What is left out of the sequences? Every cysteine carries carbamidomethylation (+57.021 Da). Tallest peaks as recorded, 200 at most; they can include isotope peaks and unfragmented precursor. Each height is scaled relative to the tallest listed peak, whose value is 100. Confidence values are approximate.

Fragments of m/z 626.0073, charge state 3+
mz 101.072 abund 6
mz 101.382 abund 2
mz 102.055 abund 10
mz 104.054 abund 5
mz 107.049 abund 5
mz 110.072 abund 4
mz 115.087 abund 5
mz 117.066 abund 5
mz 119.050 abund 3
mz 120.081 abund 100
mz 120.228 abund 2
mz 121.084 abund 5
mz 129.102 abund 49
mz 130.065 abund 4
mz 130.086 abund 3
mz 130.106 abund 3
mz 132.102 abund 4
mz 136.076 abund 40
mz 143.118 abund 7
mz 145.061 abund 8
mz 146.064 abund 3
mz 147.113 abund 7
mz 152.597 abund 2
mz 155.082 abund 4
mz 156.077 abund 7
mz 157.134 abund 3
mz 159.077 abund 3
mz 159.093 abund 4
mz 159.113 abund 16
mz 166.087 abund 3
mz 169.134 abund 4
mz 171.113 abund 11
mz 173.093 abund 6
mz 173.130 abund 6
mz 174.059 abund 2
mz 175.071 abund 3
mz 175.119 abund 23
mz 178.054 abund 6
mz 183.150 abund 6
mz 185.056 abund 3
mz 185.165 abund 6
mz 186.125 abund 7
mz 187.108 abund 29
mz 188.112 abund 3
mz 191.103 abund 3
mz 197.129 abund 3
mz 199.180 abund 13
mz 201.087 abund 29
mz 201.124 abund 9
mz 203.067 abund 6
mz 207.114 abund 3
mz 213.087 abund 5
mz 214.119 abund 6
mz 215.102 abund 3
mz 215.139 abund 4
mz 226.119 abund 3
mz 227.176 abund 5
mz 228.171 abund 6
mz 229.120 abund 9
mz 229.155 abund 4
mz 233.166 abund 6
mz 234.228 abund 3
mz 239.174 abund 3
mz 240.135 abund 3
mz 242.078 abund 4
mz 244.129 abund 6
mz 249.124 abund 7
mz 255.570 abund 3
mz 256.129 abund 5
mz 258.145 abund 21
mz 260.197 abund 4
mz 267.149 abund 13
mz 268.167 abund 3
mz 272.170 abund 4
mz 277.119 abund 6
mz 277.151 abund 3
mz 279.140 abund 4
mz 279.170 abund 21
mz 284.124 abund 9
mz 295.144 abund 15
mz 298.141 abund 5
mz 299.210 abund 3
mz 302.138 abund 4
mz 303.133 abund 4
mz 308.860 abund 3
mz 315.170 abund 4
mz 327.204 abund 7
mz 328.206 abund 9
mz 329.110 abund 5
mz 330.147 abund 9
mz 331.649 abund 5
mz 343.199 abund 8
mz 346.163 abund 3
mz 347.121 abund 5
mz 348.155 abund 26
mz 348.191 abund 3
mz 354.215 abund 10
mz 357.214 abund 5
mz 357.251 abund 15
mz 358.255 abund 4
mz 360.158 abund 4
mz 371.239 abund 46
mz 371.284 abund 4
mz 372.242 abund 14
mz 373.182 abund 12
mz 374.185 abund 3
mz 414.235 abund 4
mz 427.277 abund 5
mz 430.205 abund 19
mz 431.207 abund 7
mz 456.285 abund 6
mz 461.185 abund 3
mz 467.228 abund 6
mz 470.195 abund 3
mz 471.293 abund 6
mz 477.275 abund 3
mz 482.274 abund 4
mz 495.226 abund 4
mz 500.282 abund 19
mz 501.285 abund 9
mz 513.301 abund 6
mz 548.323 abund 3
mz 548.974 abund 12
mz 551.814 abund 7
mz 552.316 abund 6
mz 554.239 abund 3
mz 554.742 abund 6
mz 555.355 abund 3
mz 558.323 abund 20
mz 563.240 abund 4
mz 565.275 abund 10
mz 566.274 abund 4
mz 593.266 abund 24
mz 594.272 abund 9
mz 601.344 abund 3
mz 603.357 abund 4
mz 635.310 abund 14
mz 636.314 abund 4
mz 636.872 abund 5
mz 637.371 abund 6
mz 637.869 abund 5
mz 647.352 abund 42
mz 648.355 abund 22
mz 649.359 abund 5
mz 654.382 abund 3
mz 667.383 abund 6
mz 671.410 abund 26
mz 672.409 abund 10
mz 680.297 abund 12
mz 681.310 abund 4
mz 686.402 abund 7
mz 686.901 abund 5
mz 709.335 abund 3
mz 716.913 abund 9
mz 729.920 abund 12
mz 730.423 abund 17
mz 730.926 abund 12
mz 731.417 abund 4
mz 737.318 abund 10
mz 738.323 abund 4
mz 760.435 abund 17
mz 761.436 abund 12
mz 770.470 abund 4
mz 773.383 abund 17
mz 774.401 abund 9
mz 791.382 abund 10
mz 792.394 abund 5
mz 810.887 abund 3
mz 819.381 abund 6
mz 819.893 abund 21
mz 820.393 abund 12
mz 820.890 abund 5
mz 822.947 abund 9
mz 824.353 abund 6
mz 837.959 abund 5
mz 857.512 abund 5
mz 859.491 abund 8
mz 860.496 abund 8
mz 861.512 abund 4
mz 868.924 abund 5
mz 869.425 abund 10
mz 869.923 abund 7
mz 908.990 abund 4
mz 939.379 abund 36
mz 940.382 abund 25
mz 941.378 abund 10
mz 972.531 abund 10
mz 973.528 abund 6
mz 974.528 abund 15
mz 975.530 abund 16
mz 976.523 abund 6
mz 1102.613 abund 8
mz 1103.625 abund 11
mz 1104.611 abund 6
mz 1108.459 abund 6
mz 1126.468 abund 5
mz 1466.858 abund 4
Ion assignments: 147.11 [y1], 260.20 [y2], 357.25 [y3], 471.29 [y4], 558.32 [y5], 671.41 [y6], 770.47 [y7], 857.51 [y8], 972.53 [y9], 201.09 [b2], 791.38 [b7], 129.10 [y1-H2O], 130.09 [y1-NH3], 654.38 [y6-NH3], 327.20 [y6-H2O++], 302.14 [b5-H2O++], 773.38 [b7-H2O], 102.06 [a1], 173.09 [a2], 136.08 [imm Y], 130.11 [y1-H2O isotope], 358.26 [y3 isotope], 672.41 [y6 isotope], 973.53 [y9 isotope]
Peptide candidates:
#1 EAKEYGLIDSVISNPLK, probability 0.99
Mods: none | Formula: C84H138N20O28 | Monoisotopic mass: 1874.9989 Da | Mass error: +0.6 ppm | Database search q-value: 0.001 | Organism: Marchantia polymorpha | Precursor neutral mass: 1875.000 Da

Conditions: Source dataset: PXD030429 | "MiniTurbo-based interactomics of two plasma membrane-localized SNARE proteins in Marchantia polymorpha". Organism of origin: Marchantia polymorpha. The digesting enzyme was trypsin. Peptides were fragmented with HCD and the spectra were recorded on Q Exactive.